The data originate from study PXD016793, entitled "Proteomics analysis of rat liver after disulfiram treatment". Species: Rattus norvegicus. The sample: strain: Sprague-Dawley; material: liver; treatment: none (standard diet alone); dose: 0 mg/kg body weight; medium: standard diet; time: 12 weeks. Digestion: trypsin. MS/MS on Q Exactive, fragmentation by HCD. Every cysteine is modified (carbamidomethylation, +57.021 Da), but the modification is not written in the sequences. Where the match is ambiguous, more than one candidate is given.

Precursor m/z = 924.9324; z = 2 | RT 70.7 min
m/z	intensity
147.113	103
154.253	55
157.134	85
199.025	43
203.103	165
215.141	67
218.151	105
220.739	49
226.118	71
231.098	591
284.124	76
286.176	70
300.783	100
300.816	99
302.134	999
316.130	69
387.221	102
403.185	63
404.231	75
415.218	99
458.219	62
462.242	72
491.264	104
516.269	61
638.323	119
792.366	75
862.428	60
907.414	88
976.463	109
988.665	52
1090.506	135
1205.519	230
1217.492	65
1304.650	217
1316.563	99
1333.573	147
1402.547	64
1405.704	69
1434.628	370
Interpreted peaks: y1 147.113 | a2 203.103 | IT internal 215.141 | y2 218.151 | b2 231.098 | b3-18 284.124 | AIT internal 286.176 | b3 302.134 | a4 387.221 | y3 404.231 | b4 415.218 | y4 491.264 | b5 516.269 | y5 638.323 | y7 862.428 | y9 976.463 | y10 1090.506 | y11 1205.519 | y12-17 1316.563 | y12 1333.573 | y13 1434.628
Match: TEAITQDNGGSHFSWAK, 99%
Modifications: none; Theoretical neutral mass: 1847.8438 Da; Error: +3.5 ppm; Explained intensity: 74%; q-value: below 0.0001; From protein: D-lactate dehydrogenase (cytochrome) (Ldhd, Q7TPJ4); Location: 331-347; Organism: Rattus norvegicus; Residues whose order the peaks leave open: T1-E2, S11-H12